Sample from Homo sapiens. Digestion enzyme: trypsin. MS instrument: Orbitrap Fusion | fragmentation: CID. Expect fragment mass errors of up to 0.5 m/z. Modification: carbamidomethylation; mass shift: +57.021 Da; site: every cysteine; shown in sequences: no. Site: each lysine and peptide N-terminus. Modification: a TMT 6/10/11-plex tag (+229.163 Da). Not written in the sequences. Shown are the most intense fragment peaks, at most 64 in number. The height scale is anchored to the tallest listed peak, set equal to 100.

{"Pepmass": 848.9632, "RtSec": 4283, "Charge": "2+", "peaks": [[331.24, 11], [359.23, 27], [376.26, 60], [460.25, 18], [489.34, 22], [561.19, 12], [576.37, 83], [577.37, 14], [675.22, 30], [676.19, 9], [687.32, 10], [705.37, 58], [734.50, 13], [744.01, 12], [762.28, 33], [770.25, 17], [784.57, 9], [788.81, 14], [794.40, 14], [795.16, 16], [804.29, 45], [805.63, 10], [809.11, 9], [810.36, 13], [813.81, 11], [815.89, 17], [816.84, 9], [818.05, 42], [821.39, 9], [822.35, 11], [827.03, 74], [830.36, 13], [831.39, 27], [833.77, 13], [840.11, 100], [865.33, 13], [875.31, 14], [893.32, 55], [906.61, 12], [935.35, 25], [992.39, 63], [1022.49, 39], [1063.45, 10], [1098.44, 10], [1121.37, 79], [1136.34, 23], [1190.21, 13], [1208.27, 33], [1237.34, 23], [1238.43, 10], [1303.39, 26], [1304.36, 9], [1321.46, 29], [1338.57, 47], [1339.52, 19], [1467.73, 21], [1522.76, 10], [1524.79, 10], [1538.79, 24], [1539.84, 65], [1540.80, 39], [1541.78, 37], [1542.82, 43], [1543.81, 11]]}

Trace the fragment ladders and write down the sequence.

The precursor at m/z 848.9632, charge 2+, has a neutral mass of 1695.912 Da.

y ions: C-terminus first, starting mass water plus a proton (19.018):
y1 376.26: +357.24 = K(+229.16)
y2 489.34: +113.08 = L/I
y3 576.37: +87.03 = S
y4 705.37: +129.00 = E
y5 804.29: +98.92 = V
y6 935.35: +131.06 = M
y7 1022.49: +87.14 = S
y8 1136.34: +113.85 = N
y9 1237.34: +101.00 = T
y10 1338.57: +101.23 = T
From the final y ion to the whole peptide (MH+): 358.35 = E with the terminal +229.16

b series, N-terminal residue first, counted from a proton (1.007):
b2 460.25: +459.24 = a gap that fits D + D, or E + T, or M + V, after taking off the terminal +229.16 (order open)
b3 561.19: +100.94 = T
b4 675.22: +114.03 = N
b5 762.28: +87.06 = S
b6 893.32: +131.04 = M
b7 992.39: +99.07 = V
b8 1121.37: +128.98 = E
b9 1208.27: +86.90 = S
b10 1321.46: +113.19 = L/I
Delta (MH+ - H2O - last b): 357.45 = K(+229.16)

The peptide assignment is ETTNSMVESIK, for which the calculated mass is 1695.912 Da. The masses do not tell L from I, so that choice is not read from the ladders.

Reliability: 99%
Matched peaks:
331.24 → a1
359.23 → b1 or y1-NH3
376.26 → y1
460.25 → b2
489.34 → y2
561.19 → b3
576.37 → y3
577.37 → y3 M+1
675.22 → b4
676.19 → b4 M+1
687.32 → y4-H2O
705.37 → y4
762.28 → b5
804.29 → y5
840.11 → precursor-H2O(2+)
875.31 → b6-H2O
893.32 → b6
935.35 → y6
992.39 → b7
1022.49 → y7
1121.37 → b8
1136.34 → y8
1208.27 → b9
1237.34 → y9
1238.43 → y9 M+1
1303.39 → b10-H2O
1304.36 → b10-H2O M+1
1321.46 → b10
1338.57 → y10
1339.52 → y10 M+1